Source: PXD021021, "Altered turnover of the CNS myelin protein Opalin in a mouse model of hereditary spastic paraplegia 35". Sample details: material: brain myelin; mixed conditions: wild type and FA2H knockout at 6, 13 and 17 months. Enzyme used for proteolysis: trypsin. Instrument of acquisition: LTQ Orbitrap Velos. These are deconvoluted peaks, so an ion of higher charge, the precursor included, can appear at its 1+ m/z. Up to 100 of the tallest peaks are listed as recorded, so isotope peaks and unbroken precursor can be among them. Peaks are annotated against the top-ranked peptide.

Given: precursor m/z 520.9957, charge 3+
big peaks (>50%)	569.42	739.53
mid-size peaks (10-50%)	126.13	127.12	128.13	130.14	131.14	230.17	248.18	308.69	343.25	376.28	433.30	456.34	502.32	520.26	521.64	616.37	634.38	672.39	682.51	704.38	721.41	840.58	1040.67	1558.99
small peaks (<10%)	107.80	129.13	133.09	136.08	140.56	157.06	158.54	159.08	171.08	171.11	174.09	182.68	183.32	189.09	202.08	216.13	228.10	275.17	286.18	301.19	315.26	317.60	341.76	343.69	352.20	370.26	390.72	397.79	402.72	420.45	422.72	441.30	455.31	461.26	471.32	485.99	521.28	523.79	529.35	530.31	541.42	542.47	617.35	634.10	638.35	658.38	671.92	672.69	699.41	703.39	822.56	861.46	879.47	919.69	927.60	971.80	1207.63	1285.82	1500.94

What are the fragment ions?
126.13 → tag reporter
127.12 → tag reporter
128.13 → tag reporter
129.13 → tag reporter
130.14 → tag reporter
131.14 → tag reporter
159.08 → int GT
171.08 → int TS-H2O
171.11 → int LG
174.09 → int SN-CO
189.09 → int TS
202.08 → int SN
230.17 → intact tag
308.69 → y4-H2O++
315.26 → a1+
343.25 → b1+
352.20 → y5-H2O++
376.28 → y1+
402.72 → y6-H2O++
433.30 → y2+
456.34 → b2+
502.32 → y3-H2O+
541.42 → a3+
569.42 → b3+
616.37 → y4-H2O+
617.35 → y4-NH3+
634.38 → y4+
682.51 → b4+
703.39 → y5-H2O+
704.38 → y5-NH3+
721.41 → y5+
739.53 → b5+
840.58 → b6+
879.47 → y7+
927.60 → b7+

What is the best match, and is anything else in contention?
1. [TMT6plex]-LLLLGTSNSGK[TMT6plex]	99%

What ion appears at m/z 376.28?
The signal at m/z 376.28 is annotated y1+: the last residue (K), charge 1+.